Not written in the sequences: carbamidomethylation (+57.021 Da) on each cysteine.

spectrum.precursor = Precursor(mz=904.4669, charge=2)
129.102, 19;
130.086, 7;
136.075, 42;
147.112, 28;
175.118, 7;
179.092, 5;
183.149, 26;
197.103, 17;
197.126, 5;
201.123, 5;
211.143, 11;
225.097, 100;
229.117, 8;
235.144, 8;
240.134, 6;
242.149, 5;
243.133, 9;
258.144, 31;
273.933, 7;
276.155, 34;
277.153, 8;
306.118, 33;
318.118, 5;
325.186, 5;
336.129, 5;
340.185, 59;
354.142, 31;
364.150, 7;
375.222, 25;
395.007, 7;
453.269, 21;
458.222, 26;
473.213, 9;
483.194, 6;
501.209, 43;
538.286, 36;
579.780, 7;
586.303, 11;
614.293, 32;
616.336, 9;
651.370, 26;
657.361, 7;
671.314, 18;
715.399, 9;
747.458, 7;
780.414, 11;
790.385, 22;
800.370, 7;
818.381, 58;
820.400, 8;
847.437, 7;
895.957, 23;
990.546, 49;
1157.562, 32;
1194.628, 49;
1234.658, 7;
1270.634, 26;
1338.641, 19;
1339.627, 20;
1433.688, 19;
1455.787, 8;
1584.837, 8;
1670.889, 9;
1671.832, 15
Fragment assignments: 147.11 = y1 +K; 276.16 = y2 +E; 375.22 = y3 +V; 538.29 = y4 +Y; 651.37 = y5 +L; 780.41 = y6 +E; 990.55 = y8 +PI; 1194.63 = y10 +GF; 1670.89 = y14; 225.10 = b2 +HS; 354.14 = b3 +E; 501.21 = b4 +F; 614.29 = b5 +I; 671.31 = b6 +G; 818.38 = b7 +F; 458.22 = b8^2 +P; 1157.56 = b10 +IE; 1270.63 = b11 +L; 129.10 = y1-18; 130.09 = y1-17; 258.14 = y2-18; 336.13 = b3-18; 483.19 = b4-18; 800.37 = b7-18; 197.10 = a2; 473.21 = a4; 790.39 = a7; 895.96 = p-17^2; 183.15 = int. PI-28; 201.12 = int. VE-28; 211.14 = int. PI; 229.12 = int. VE; 243.13 = int. IE; 277.15 = int. LY; 340.19 = int. PIE; 364.15 = int. SEF; 453.27 = int. PIEL; 616.34 = int. PIELY; 715.40 = int. PIELYV; 136.08 = immonium Y
Shortlist:
#1 HSEFIGFPIELYVEK | 0.99
PTMs: none; Elemental formula: C87H126N18O24; Precursor error: +0.0 ppm; Intensity explained: 81%; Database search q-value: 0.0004; Neutral mass: 1806.919 Da; Stretches of unproven order: none

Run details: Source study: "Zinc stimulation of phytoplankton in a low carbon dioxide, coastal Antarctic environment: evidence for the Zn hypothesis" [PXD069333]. Recorded for this sample: organism: marine phytoplankton community (marine metagenome); material: seawater particulate biomass on GFF filter; setting: coastal Antarctic surface ocean, shipboard incubation; treatment: iron. The sample was digested using trypsin. Run on Orbitrap Fusion.